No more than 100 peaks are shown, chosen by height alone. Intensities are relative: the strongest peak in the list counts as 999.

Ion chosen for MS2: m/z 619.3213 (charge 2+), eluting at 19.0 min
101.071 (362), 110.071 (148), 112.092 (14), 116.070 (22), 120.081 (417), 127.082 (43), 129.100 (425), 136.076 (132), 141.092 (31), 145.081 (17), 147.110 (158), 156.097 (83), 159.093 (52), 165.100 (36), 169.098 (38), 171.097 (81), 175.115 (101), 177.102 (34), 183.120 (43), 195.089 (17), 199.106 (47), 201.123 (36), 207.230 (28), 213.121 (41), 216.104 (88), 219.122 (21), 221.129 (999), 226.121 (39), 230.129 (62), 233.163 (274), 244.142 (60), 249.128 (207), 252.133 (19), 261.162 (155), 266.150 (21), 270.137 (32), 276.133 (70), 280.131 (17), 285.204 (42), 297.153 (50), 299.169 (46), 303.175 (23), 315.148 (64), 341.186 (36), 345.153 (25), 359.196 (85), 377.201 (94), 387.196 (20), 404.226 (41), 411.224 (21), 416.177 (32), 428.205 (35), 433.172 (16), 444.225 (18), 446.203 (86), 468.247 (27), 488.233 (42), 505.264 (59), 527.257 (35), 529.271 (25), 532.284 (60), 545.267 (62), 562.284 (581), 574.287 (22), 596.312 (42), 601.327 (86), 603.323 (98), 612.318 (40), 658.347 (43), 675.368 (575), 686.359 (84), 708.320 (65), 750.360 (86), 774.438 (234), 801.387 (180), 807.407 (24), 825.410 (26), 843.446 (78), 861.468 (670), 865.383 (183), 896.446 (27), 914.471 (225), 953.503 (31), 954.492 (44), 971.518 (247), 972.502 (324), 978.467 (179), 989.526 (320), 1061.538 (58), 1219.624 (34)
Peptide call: TFQSVIGQETK
Estimated confidence: 90%
Close rivals: none close
Molecular formula: C54H88N14O19 | Error: -5.6 ppm | Matched intensity: 57% | Bonds covered: 8 of 10 | Measured neutral mass: 1236.628 Da | Residues whose order the peaks leave open: T1-F2, E9-T10
Matched peaks:
- 147.110: y1 +K
- 377.201: y3 +ET
- 505.264: y4 +Q
- 562.284: y5 +G
- 675.368: y6 +I
- 774.438: y7 +V
- 861.468: y8 +S
- 989.526: y9 +Q
- 249.128: b2 +TF
- 359.196: y3-H2O
- 488.233: y4-NH3
- 971.518: y9-H2O
- 972.502: y9-NH3
- 446.203: b4-H2O
- 545.267: b5-H2O
- 658.347: b6-H2O
- 843.446: b8-H2O
- 221.129: a2
- 276.133: int FQ
- 299.169: int IGQ
- 416.177: int GQET
- 101.071: Imm-Q
- 120.081: Imm-F

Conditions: Protease for the digest: trypsin.